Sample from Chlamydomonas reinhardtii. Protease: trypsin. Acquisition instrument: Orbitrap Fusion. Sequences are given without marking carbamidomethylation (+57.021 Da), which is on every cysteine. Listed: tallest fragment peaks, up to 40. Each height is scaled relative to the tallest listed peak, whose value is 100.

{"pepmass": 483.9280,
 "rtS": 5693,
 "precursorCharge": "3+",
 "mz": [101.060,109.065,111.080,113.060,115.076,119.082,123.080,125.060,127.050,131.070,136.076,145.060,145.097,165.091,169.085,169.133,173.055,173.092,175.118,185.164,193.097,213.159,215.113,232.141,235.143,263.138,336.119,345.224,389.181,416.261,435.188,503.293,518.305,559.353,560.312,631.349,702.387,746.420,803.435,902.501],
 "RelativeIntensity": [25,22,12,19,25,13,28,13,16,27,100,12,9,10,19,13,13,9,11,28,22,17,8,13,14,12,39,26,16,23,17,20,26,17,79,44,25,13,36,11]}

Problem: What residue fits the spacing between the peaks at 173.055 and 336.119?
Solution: Between the peaks lies a gap of 163.064, matching tyrosine (Y), for which the residue mass is 163.063.

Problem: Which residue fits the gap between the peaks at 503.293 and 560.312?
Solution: Spacing 57.019 -> glycine (G), residue mass 57.021.

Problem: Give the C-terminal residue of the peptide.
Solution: R (arginine).

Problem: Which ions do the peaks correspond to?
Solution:
immonium Y 136.076
y_6 560.312
y_7 631.349
b_3 336.119
y_9 803.435
int(VI-CO) 185.164
y_3 345.224
y_8 702.387
y_4 416.261
y_5 503.293
b_4 435.188
int(VI) 213.159
int(YV-CO) 235.143
y_2 232.141
b_2 173.055
int(YV) 263.138
a_2 145.060
y_10 902.501
y_1 175.118
int(TA-CO) 145.097
int(TA) 173.092
y_2-NH3 215.113

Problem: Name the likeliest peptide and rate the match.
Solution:
1. GDYVIVTAAGSALGR (prob. 0.99)

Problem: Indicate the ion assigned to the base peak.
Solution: The identity of the m/z 136.076 peak is immonium Y: the immonium ion of tyrosine.

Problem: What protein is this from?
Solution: Enoyl reductase (ER) domain-containing protein (CHLRE_11g476550v5, A8J6Y3), residues 157 to 171.

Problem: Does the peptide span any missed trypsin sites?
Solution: Zero.